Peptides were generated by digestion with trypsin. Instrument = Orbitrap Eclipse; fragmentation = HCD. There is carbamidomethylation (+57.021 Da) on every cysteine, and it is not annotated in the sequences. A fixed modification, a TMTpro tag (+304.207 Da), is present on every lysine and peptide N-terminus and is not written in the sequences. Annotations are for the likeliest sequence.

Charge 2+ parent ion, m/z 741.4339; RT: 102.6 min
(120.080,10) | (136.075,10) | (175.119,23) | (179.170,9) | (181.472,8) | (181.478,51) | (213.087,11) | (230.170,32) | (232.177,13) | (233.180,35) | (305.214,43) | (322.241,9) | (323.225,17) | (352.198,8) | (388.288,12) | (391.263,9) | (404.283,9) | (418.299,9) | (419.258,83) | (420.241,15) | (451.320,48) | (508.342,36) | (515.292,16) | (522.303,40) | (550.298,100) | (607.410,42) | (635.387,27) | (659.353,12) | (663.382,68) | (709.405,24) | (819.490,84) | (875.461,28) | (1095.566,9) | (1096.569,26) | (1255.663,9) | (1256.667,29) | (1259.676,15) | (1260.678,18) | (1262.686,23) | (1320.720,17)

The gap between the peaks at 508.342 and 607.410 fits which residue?
The peaks are 99.068 apart, matching valine (V) with residue mass 99.068.

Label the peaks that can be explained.
y(1) (451.320) | y(2) (508.342) | y(3) (607.410) | y(5) (819.490) | b(1) (419.258) | b(2) (550.298) | b(3) (663.382) | b(5) (875.461) | a(1) (391.263) | a(2) (522.303) | a(3) (635.387) | internal PD (213.087) | whole tag (305.214)

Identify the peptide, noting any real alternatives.
NMLPDVGK (confidence 0.99)

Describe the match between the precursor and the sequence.
Error -2.5 ppm vs. calculated m/z 741.4357.

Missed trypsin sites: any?
Count: 0.

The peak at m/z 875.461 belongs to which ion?
mz=875.461; ion=b(5); description=the first 5 residues (NMLPD), charge 1+

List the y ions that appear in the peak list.
y1, y2, y3 and y5.